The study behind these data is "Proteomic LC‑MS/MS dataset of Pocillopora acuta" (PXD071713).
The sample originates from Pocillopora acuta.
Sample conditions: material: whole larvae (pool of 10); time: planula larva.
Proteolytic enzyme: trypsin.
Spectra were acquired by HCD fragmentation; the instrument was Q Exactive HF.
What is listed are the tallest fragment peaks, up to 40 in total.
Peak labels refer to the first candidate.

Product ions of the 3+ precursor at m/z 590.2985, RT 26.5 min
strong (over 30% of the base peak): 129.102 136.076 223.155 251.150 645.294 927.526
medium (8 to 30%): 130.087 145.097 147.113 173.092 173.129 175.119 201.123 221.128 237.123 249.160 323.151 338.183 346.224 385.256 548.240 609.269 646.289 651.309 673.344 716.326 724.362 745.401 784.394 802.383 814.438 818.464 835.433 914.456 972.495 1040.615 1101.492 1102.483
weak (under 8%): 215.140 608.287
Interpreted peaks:
  175.12 y1
  548.24 y5
  645.29 y6
  323.15 y6++
  914.46 b9
Matches: {"SGANIKIDDPLPGSNDR": 0.90}
Calculated monoisotopic mass: 1767.8751 Da; Mass error: -0.8 ppm; Matched intensity: 15%; Bonds covered: 4 of 16; From protein: K Homology domain-containing protein (pdam_00000794, A0A3M6TVQ0); Residues: 315-331; Precursor neutral mass: 1767.874 Da; Order taken from the database: S1-D9, P10-L11, G13-D16